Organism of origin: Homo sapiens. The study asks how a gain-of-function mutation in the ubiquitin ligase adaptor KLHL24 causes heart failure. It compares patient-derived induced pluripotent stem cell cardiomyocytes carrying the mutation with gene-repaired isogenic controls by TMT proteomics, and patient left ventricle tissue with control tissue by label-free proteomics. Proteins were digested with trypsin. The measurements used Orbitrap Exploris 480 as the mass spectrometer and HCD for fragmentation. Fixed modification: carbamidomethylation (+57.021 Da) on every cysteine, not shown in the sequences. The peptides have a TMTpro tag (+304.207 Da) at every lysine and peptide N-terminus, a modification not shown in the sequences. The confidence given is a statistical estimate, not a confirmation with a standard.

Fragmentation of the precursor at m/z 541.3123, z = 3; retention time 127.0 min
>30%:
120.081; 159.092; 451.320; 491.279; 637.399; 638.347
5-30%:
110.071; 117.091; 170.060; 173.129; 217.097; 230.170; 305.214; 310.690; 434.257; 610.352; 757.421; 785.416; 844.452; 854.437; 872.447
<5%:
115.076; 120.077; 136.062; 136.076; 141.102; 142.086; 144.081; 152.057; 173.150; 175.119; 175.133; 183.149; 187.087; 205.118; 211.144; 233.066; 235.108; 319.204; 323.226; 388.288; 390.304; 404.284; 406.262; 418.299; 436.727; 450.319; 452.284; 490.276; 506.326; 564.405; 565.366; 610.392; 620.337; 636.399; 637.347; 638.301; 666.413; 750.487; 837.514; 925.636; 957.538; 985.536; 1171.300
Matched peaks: {"y1 +K": 451.320, "y2 +W": 637.399, "y2^2+": 319.204, "y3 +L": 750.487, "y4 +S": 837.514, "b1 +E": 434.257, "b2 +G": 491.279, "b3 +F": 638.347, "b4 +F": 785.416, "b5 +S": 872.447, "b6 +L": 985.536, "y2-NH3^2+": 310.690, "b3-H2O": 620.337, "b5-H2O": 854.437, "a1": 406.262, "a3": 610.352, "a4": 757.421, "a5": 844.452, "a6": 957.538, "FS-H2O internal": 217.097, "FS internal": 235.108, "F immonium": 120.081, "W immonium": 159.092, "tag ion": 305.214}
Interpretation: EGFFSLWK
Probability correct: 99%
Other possibilities: nothing close
Modifications: only the fixed ones; Elemental formula: C67[13C]14H118N12[15N]4O18; Explained intensity: 79%; Cleavages seen: 7 of 7; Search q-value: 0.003; Stretches of unproven order: none